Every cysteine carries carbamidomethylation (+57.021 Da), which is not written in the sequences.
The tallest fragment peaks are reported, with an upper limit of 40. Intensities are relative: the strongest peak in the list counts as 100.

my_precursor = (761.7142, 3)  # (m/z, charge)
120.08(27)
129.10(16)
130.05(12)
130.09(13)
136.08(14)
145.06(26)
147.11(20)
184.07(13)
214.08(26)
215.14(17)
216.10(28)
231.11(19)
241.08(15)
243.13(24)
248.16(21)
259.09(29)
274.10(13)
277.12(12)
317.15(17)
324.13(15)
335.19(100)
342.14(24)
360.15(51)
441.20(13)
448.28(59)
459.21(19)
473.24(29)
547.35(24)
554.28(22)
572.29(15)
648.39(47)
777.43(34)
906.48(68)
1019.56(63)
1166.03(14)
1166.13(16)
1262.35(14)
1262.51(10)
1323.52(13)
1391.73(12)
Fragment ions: 147.11 -> y1 +K; 248.16 -> y2 +T; 335.19 -> y3 +S; 448.28 -> y4 +I; 547.35 -> y5 +V; 648.39 -> y6 +T; 777.43 -> y7 +E; 906.48 -> y8 +E; 1019.56 -> y9 +L; 145.06 -> b1 +[Carbamyl]-T; 360.15 -> b3 +SQ; 473.24 -> b4 +I; 129.10 -> y1-H2O; 130.09 -> y1-NH3; 214.08 -> b2-H2O; 342.14 -> b3-H2O; 215.14 -> int EI-CO; 216.10 -> int SQ; 241.08 -> int EE-H2O; 243.13 -> int EI; 259.09 -> int EE; 274.10 -> int GES; 277.12 -> int FE; 459.21 -> int EETV; 120.08 -> imm F
Plausible peptides:
#1 [Carbamyl]-TSQIGESFEEILEETVISTK | very strong, 99%
Elemental formula: C98H159N23O39; Calculated mass: 2282.1166 Da; Share of listed intensity explained: 79%; Backbone bonds with an ion: 12 of 19; Protein match: Alpha-internexin (INA, Q16352); Protein positions: 463-482; Species: Homo sapiens; Residues the ladder does not order: S2-Q3, G5-I11

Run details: The origin of the sample is Homo sapiens. Sample conditions: clinical group: histologically normal; time: fetal; material: brain; extract: basic reversed-phase peptide fractionation; method: basic reversed-phase fractionation, LTQ Orbitrap Elite; fraction: 06. Enzyme: trypsin. The method of fragmentation was HCD.